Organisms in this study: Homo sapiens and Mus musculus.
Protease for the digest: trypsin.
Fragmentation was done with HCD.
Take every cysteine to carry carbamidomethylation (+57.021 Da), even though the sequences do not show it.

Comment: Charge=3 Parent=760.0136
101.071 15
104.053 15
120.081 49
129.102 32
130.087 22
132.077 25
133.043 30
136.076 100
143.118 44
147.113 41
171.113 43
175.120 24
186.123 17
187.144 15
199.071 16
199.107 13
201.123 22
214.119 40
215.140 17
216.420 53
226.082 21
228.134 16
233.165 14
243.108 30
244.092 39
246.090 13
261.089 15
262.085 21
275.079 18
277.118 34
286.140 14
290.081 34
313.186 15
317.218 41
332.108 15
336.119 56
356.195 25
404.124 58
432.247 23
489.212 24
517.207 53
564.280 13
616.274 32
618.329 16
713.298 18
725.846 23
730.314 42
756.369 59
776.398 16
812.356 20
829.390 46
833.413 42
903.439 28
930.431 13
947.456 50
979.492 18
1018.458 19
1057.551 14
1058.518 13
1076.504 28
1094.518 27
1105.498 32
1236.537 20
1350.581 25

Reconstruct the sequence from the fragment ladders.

The neutral mass is 2277.019 Da for the 3+ precursor at m/z 760.0136.

y ladder, read from the C-terminal end, beginning with water plus a proton (19.018):
y1 147.113: +128.095 = K
y3 317.218: +170.105 = a gap, perhaps A + V, or G + L/I
y4 432.247: +115.029 = D
y5 618.329: +186.082 = W
y7 776.398: +158.069 = a gap, perhaps A + S, or G + T
y8 833.413: +57.015 = G
y9 947.456: +114.043 = N
y10 1076.504: +129.048 = E
y11 1236.537: +160.033 = C(+57.02)
y12 1350.581: +114.044 = N
Interval from the last y ion to the full peptide (MH+): 927.45 = a gap (residues unknown)

b series (read from the N-terminus; start 1.007, a proton):
b2 290.081: +289.074 = a gap, perhaps C(+57.02) + E
b3 404.124: +114.043 = N
b4 517.207: +113.083 = L/I
b5 616.274: +99.067 = V
b6 730.314: +114.040 = N
b7 829.390: +99.076 = V

The complement of y 1350.581 lies 99.06 from b 829.390: V

What the steps support is [gap 289.074]NLVNVVNCENG[gap 158.069]WD[gap 170.105]K; they leave the rest open. L is written for L/I.

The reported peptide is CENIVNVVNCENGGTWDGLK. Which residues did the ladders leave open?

289.074: C(+57.02)E, 289.073 by calculation
158.069: GT, 158.069 by calculation
170.105: GL, 170.106 by calculation
Whole peptide: calculated 2277.015 Da, measured 2277.019.

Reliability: very high, 99%
Assignments: 129.102 y1-H2O+, 130.087 y1-NH3+, 133.043 a1+, 147.113 y1+, 262.085 a2+, 286.140 int(DGL), 290.081 b2+, 313.186 int(VNV), 317.218 y3+, 404.124 b3+, 432.247 y4+, 489.212 a4+, 517.207 b4+, 616.274 b5+, 618.329 y5+, 713.298 b6-NH3+, 730.314 b6+, 776.398 y7+, 812.356 b7-NH3+, 829.390 b7+, 833.413 y8+, 930.431 y9-NH3+, 947.456 y9+, 1076.504 y10+, 1236.537 y11+, 1350.581 y12+